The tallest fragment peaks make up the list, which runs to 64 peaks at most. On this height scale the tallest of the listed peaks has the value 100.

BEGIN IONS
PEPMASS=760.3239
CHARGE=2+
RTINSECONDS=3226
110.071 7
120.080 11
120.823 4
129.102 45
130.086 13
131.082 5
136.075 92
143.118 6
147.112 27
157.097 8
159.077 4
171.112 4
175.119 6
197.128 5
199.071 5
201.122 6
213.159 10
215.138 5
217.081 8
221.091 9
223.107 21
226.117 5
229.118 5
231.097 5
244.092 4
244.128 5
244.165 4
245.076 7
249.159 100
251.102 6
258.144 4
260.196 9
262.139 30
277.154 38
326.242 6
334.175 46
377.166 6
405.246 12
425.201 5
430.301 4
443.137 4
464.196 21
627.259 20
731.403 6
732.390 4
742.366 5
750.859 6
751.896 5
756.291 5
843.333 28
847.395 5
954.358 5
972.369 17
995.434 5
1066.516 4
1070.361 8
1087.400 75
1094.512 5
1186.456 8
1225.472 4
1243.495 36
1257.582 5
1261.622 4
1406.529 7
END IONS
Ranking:
* LYGVDESEYSN[Deamidated]DK	99%
Modifications: deamidation on N11
Mass error: -1.9 ppm
Bond coverage: 10 of 12
Neutral mass: 1518.633 Da
Ion assignments: y1-18 129.102, y1-17 130.086, imm Y 136.075, y1 147.112, GV internal 157.097, ES-18 internal 199.071, ES internal 217.081, YG internal 221.091, YS-28 internal 223.107, y2-18 244.128, DE internal 245.076, a2 249.159, YS internal 251.102, y2 262.139, b2 277.154, b3 334.175, y3 377.166, y4 464.196, y5 627.259, y7 843.333, y8-18 954.358, y8 972.369, y9 1087.400, y11-18 1225.472, y11 1243.495

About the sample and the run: The peptides come from proteins digested with trypsin. Precursors were fragmented using HCD; instrument: Q Exactive Plus.